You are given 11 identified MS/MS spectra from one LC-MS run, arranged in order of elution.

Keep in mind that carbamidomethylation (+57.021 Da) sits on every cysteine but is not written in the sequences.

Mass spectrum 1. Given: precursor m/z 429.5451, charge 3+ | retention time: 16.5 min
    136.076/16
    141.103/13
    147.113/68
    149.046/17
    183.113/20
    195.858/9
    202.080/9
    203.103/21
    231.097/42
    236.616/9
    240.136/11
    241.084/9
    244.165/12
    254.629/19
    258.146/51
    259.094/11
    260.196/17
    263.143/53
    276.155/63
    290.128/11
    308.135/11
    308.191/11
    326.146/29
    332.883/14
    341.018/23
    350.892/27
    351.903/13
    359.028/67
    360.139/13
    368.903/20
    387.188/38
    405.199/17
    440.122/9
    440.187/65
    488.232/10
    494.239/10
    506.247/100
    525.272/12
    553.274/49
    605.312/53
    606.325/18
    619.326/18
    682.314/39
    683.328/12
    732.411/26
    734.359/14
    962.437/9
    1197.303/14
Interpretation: STHNLEVTEEK - 99%
Modified residues: none | Monoisotopic mass: 1285.6150 Da | Error: -1.2 ppm | Cleavages seen: 8 of 10
Interpreted peaks: y1 = 147.11, y3(2+) = 203.10, int TE = 231.10, int EE-H2O = 241.08, y2-H2O = 258.15, int EE = 259.09, y2 = 276.16, b3-H2O = 308.14, b3 = 326.15, int TEE = 360.14, y3-H2O = 387.19, y3 = 405.20, b4 = 440.19, y4-H2O = 488.23, int HNLE = 494.24, y4 = 506.25, b5 = 553.27, y5 = 605.31, b6 = 682.31, y6 = 734.36

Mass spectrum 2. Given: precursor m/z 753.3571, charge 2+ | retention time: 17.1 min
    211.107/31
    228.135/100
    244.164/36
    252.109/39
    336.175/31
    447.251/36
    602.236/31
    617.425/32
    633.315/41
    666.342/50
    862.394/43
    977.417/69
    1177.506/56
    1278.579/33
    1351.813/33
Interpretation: LNTSLDNDADKGDK - 90%
Modified residues: none | Monoisotopic mass: 1504.7005 Da | Error: -0.6 ppm | Cleavages seen: 5 of 13
Interpreted peaks: b2-NH3 = 211.11, b2 = 228.14, y4 = 447.25, y6 = 633.32, y8 = 862.39, y9 = 977.42, y12 = 1278.58

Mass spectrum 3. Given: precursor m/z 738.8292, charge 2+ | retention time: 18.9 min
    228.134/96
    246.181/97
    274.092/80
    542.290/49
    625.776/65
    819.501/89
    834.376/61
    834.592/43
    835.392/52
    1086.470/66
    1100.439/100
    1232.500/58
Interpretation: GGIYDHNNDNMVK - 90%
Modified residues: none | Monoisotopic mass: 1475.6463 Da | Error: -1.7 ppm | Cleavages seen: 5 of 12
Interpreted peaks: b3 = 228.13, y2 = 246.18, y7 = 834.38, y9 = 1086.47, b10 = 1100.44, y10-NH3 = 1232.50

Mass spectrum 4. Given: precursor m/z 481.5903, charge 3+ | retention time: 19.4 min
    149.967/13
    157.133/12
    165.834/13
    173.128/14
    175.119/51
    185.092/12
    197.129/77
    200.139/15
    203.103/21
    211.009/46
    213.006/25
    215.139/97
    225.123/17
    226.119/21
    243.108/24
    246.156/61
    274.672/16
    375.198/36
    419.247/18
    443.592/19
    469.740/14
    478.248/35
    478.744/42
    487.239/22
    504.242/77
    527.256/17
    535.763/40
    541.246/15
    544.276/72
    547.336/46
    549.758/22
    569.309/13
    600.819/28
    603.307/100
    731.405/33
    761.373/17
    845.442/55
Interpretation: ELINQNKVEEAR - 99%
Modified residues: none | Monoisotopic mass: 1441.7525 Da | Error: -2.4 ppm | Cleavages seen: 9 of 11
Interpreted peaks: y1 = 175.12, a2 = 215.14, b2-H2O = 225.12, int NQ = 243.11, y2 = 246.16, y3 = 375.20, y8-H2O(2+) = 478.25, y8-NH3(2+) = 478.74, y4 = 504.24, y9-NH3(2+) = 535.76, y9(2+) = 544.28, y10(2+) = 600.82, y5 = 603.31, y6 = 731.41, y7 = 845.44

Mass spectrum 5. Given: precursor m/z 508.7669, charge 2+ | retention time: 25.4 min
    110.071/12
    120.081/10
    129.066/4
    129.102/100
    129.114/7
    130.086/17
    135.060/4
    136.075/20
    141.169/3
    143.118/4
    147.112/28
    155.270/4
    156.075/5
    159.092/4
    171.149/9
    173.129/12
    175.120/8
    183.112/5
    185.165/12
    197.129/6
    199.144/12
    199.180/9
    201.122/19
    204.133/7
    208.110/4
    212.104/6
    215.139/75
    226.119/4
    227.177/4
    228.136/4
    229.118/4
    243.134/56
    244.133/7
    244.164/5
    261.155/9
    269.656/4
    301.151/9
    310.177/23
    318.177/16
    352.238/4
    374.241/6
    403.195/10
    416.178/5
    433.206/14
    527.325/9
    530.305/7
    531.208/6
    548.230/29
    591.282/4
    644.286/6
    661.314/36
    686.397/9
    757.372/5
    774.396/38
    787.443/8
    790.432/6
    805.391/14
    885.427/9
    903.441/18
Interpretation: IEILDDNGK - 99%
Modified residues: none | Monoisotopic mass: 1015.5186 Da | Error: +0.6 ppm | Cleavages seen: 8 of 8
Interpreted peaks: y1-H2O = 129.10, y1-NH3 = 130.09, y1 = 147.11, int IL-CO = 199.18, int LD-CO = 201.12, y2 = 204.13, a2 = 215.14, int IL = 227.18, int LD = 229.12, b2 = 243.13, y3-NH3 = 301.15, y3 = 318.18, y4-NH3 = 416.18, y4 = 433.21, y5-NH3 = 531.21, y5 = 548.23, y6-NH3 = 644.29, y6 = 661.31, y7-NH3 = 757.37, y7 = 774.40, y8-H2O = 885.43, y8 = 903.44

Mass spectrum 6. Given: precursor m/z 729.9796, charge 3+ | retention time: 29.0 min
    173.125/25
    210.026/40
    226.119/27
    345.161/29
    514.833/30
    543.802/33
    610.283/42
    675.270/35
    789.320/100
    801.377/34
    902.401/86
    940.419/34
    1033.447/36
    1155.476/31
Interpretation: SSTDHFNIMNTNDTSFDNK - 90%
Modified residues: none | Monoisotopic mass: 2186.9175 Da | Error: -0.2 ppm | Cleavages seen: 6 of 18
Interpreted peaks: y5 = 610.28, b6 = 675.27, b7 = 789.32, b8 = 902.40, y8 = 940.42, b9 = 1033.45, y10 = 1155.48

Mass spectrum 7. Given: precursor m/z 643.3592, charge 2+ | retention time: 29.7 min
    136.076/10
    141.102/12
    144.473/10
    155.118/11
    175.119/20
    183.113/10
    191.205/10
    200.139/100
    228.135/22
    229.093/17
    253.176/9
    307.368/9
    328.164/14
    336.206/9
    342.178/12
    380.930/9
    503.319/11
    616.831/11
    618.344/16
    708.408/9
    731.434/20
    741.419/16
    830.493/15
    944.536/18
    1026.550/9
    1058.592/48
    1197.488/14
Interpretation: NINNVIDDLKK - 99%
Modified residues: none | Monoisotopic mass: 1284.7038 Da | Error: +0.1 ppm | Cleavages seen: 6 of 10
Interpreted peaks: a2 = 200.14, b2 = 228.14, int NN = 229.09, int NNV = 328.16, b3 = 342.18, y4 = 503.32, y5 = 618.34, y6 = 731.43, y7 = 830.49, y8 = 944.54, y9 = 1058.59

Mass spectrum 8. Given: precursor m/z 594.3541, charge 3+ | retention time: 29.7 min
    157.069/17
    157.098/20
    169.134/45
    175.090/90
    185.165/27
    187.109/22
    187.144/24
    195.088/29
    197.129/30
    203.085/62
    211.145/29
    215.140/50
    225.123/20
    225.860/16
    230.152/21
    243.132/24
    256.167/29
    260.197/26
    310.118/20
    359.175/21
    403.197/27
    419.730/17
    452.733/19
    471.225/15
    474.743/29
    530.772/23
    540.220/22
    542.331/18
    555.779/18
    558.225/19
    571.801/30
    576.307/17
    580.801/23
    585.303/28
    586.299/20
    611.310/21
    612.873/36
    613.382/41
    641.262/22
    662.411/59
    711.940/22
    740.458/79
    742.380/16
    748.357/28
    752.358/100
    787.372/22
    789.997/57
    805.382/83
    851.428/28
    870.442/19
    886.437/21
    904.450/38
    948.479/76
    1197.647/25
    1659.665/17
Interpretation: AMVGVVGAGGRIDKPILK - 90%
Modified residues: none | Monoisotopic mass: 1780.0393 Da | Error: +0.7 ppm | Cleavages seen: 8 of 17
Interpreted peaks: a2 = 175.09, y3(2+) = 187.14, b2 = 203.09, int VGV = 256.17, y2 = 260.20, b4 = 359.18, y12(2+) = 612.87, y13(2+) = 662.41, y14(2+) = 711.94, y15(2+) = 740.46, b9 = 742.38, y16(2+) = 790.00

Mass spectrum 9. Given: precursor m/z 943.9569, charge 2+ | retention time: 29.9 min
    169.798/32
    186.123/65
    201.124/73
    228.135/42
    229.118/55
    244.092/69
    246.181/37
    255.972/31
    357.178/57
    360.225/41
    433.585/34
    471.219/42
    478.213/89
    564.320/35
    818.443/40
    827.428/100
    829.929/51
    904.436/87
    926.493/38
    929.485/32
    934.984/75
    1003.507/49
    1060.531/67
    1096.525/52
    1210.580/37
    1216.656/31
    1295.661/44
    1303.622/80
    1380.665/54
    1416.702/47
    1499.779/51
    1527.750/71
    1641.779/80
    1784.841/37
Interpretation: INENINDAVNNVVSEDK - 90%
Modified residues: none | Monoisotopic mass: 1885.9017 Da | Error: -1.3 ppm | Cleavages seen: 7 of 16
Interpreted peaks: b2 = 228.14, b3 = 357.18, b4 = 471.22, y4 = 478.21, y8 = 904.44, y9 = 1003.51, y12 = 1303.62, y13 = 1416.70, y15-H2O = 1641.78
Further peaks fit a co-eluting peptide: EVLEEARPGDNIGFNVK/2 at m/z 943.98, with b2 = 229.12, y2 = 246.18, y3 = 360.23, b7 = 827.43, b10 = 1096.53, b11 = 1210.58, b14 = 1527.75

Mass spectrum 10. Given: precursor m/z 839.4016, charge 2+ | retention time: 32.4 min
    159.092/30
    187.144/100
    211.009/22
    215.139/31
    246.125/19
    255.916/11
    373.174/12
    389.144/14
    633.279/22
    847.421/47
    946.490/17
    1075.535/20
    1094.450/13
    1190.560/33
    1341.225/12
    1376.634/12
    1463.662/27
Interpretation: TISWDEVTINEQDK - 99%
Modified residues: none | Monoisotopic mass: 1676.7893 Da | Error: -0.4 ppm | Cleavages seen: 7 of 13
Interpreted peaks: immonium W = 159.09, a2 = 187.14, b2 = 215.14, y3-NH3 = 373.17, int SWD = 389.14, y5 = 633.28, y7 = 847.42, y8 = 946.49, y9 = 1075.54, y10 = 1190.56, y11 = 1376.63, y12 = 1463.66

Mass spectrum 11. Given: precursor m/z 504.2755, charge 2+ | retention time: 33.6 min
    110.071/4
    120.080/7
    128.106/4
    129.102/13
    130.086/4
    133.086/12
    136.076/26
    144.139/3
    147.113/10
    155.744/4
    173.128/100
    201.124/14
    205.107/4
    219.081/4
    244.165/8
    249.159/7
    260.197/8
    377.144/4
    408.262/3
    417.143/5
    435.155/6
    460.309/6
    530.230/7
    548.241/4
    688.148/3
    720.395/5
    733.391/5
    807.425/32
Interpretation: TVSMESLLK - 99%
Modified residues: none | Monoisotopic mass: 1006.5369 Da | Error: -0.4 ppm | Cleavages seen: 5 of 8
Interpreted peaks: y1-H2O = 129.10, y1-NH3 = 130.09, y1 = 147.11, a2 = 173.13, b2 = 201.12, int SM = 219.08, y2 = 260.20, int SMES = 435.16, y4 = 460.31, b5-H2O = 530.23, b5 = 548.24, y6 = 720.40, y7 = 807.43

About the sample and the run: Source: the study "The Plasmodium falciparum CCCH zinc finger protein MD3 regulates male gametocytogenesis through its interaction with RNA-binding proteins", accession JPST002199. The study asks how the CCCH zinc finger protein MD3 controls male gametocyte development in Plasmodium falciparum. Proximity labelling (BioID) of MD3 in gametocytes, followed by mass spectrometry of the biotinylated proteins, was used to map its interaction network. Experimental condition: organism: Plasmodium falciparum. Peptides were produced with trypsin as the protease. MS/MS fragmentation: HCD.